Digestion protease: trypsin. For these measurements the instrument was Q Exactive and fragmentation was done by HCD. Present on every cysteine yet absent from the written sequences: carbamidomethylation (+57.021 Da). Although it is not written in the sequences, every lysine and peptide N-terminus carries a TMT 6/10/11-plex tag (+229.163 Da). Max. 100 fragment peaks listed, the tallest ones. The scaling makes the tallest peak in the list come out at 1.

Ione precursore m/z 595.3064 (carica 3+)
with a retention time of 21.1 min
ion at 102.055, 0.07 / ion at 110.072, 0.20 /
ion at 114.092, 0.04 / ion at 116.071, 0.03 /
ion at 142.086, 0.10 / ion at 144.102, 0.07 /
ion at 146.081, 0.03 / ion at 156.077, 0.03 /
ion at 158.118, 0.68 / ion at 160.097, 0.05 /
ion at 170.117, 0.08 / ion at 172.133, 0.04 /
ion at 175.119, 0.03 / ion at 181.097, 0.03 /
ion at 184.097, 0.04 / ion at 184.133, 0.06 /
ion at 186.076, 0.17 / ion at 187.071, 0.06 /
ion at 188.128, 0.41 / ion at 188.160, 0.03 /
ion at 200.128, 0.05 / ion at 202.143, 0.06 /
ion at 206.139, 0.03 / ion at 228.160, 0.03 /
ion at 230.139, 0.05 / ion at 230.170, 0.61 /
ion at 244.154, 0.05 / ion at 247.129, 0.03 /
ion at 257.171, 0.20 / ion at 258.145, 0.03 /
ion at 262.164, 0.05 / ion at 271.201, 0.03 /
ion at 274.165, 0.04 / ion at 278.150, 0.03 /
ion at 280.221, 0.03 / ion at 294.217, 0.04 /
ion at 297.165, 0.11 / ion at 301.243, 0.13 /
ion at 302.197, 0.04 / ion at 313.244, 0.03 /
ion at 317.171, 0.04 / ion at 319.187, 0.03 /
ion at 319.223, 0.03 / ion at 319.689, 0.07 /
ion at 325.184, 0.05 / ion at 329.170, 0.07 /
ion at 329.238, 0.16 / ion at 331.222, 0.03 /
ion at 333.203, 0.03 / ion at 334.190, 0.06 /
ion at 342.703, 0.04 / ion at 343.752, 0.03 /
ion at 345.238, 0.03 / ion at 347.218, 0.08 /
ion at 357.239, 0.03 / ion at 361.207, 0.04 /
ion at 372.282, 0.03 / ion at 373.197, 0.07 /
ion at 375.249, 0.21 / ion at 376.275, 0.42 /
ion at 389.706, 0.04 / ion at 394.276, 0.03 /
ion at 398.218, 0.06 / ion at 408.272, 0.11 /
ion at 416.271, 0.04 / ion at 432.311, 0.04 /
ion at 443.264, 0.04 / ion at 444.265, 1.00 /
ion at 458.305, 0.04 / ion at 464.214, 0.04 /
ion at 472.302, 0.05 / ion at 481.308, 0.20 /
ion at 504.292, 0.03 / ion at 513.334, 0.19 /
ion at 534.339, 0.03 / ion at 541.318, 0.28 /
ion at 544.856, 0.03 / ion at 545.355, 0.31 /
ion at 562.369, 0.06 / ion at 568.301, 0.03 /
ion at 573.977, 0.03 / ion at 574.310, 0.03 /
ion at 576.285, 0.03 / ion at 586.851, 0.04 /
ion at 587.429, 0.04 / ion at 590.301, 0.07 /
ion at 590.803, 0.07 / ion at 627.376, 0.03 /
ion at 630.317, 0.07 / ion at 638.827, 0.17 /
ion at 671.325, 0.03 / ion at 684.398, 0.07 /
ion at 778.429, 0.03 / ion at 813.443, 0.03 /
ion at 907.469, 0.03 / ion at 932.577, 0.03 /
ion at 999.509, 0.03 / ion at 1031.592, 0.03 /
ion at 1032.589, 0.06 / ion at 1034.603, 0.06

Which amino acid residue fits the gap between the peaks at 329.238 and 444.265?
The spacing comes out at 115.027. That corresponds to aspartate (D), residue mass 115.027.

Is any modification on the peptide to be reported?
Yes. To be listed: oxidation on M5.

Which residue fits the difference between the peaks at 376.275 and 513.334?
The residue matching the gap of 137.059 is histidine (H), residue mass 137.059.

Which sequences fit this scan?
VDPPM[+15.9949]GEEGNHK [firm]

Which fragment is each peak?
imm. E = 102.055 | imm. H = 110.072 | intact tag = 230.170 | y2++ = 257.171 | a1+ = 301.243 | b1+ = 329.238 | y4-NH3++ = 334.190 | y4++ = 342.703 | y1+ = 376.275 | y5-H2O++ = 398.218 | a2+ = 416.271 | b2+ = 444.265 | y2+ = 513.334 | b3+ = 541.318 | precursor-CH4SO+++ = 573.977 | precursor-CH4SO+++ M+1 = 574.310 | y3+ = 627.376 | y4+ = 684.398 | b6-CH4SO+ = 778.429 | y5+ = 813.443 | b7-CH4SO+ = 907.469 | y7+ = 999.509